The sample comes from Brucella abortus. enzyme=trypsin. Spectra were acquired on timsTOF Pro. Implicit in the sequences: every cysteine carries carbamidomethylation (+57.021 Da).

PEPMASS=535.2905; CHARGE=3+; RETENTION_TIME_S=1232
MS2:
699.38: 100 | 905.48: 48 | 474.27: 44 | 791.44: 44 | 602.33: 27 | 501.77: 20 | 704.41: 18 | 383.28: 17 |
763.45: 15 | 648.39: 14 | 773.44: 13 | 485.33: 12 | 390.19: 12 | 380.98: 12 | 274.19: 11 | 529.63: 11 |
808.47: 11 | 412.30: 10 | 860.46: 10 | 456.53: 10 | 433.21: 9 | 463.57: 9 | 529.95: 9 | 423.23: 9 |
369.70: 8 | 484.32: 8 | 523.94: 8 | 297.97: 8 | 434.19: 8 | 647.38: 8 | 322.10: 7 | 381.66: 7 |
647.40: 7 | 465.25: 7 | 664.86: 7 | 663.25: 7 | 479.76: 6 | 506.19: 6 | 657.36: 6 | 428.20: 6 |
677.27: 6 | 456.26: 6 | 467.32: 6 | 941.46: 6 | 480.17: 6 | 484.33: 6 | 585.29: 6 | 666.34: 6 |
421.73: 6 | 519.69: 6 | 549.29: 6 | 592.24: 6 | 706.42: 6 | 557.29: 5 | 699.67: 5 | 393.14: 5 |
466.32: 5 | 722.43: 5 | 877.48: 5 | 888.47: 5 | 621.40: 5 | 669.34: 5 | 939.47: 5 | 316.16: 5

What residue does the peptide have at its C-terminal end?
Arginine, i.e. R.

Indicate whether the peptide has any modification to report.
No, there is none to report.

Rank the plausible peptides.
RIITYGSNPQAEVR 99%

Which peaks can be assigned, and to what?
274.19 (y2); 474.27 (y4); 602.33 (y5); 699.38 (y6); 383.28 (b3); 484.32 (b4); 647.38 (b5); 704.41 (b6); 791.44 (b7); 905.48 (b8); 501.77 (b9^2); 456.26 (y4-H2O); 585.29 (y5-NH3); 939.47 (y9-H2O); 466.32 (b4-H2O); 773.44 (b7-H2O); 557.29 (b10-NH3^2); 763.45 (a7)

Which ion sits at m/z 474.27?
The ion y4 accounts for m/z 474.27: the last 4 residues (AEVR), charge 1+.

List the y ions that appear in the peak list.
y2, y4, y5 and y6.